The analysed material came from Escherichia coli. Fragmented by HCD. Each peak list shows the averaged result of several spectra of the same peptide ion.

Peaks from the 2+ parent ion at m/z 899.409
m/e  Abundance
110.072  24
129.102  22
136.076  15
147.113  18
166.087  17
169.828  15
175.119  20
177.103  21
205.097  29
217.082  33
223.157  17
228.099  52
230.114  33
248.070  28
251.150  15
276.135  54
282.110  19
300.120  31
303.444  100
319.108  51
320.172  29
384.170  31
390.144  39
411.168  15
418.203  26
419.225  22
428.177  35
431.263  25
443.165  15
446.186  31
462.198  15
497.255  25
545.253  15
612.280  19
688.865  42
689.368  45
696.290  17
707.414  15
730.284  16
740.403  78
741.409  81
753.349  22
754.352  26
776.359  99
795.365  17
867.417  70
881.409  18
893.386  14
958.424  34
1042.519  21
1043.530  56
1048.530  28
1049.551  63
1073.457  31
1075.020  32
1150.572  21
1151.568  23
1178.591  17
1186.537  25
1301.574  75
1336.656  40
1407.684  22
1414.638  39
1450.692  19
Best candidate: VM[+15.9949]HIDLDYVYDENR - 99%
Monoisotopic mass: 1796.8039 Da; Matched intensity: 29%; Backbone bonds with an ion: 10 of 13
Explained peaks:
110.07: immonium H
136.08: immonium Y
175.12: y1
320.17: b3-CH4SO
384.17: b3
418.20: y3
497.26: b4
612.28: b5
696.29: y5
776.36: y12++
795.37: y6
867.42: precursor-CH4SO++
958.42: y7
1073.46: y8
1186.54: y9
1301.57: y10
1414.64: y11